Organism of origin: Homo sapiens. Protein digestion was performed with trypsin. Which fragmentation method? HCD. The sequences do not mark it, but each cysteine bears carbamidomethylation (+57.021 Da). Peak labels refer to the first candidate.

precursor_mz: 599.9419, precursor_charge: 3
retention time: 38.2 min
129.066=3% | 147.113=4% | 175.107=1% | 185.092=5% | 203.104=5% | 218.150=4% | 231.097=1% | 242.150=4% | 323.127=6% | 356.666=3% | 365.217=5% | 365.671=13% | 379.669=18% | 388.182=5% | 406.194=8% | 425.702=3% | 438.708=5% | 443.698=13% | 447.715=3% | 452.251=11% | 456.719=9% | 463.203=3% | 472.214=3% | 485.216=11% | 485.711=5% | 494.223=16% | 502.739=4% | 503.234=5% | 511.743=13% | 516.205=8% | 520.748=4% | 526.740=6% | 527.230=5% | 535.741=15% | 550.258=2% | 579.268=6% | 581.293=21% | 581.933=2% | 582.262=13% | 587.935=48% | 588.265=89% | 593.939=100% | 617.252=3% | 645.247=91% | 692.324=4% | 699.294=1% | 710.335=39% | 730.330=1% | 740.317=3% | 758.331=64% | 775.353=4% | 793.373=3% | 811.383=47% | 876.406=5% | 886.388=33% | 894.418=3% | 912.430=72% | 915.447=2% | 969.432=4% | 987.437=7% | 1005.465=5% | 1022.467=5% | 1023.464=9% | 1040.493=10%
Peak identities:
y1: 147.113
y2: 218.150
y3: 365.217
y4: 452.251
y5: 581.293
y6: 710.335
y7: 811.383
y7++: 406.194
y8: 912.430
y8++: 456.719
y9: 1040.493
y9++: 520.748
b4: 516.205
b5: 645.247
b5++: 323.127
b6: 758.331
b6++: 379.669
b7: 886.388
b7++: 443.698
b8: 987.437
b8++: 494.223
y6-H2O: 692.324
y7-H2O: 793.373
y8-H2O: 894.418
y8-H2O++: 447.715
y9-NH3: 1023.464
y9-H2O++: 511.743
b6-H2O: 740.317
b8-H2O: 969.432
b8-H2O++: 485.216
b8-NH3++: 485.711
b9-H2O++: 535.741
a5: 617.252
precursor-H2O+++: 593.939
int TT-CO: 175.107
int TT-H2O: 185.092
int TT: 203.104
int TE: 231.097
int LQ: 242.150
What it could be:
1) DREDQ[+0.9840]LQTTEESFAK, 0.99
PTMs: deamidation on Q5; Mass error: -1.4 ppm; Cleavages seen: 11 of 14; Protein match: Protocadherin alpha-4 (PCDHA4, Q9UN74); Position in protein: 781-795; Protein's organism: Homo sapiens; Precursor neutral mass: 1796.804 Da; Residues whose order the peaks leave open: D1-D4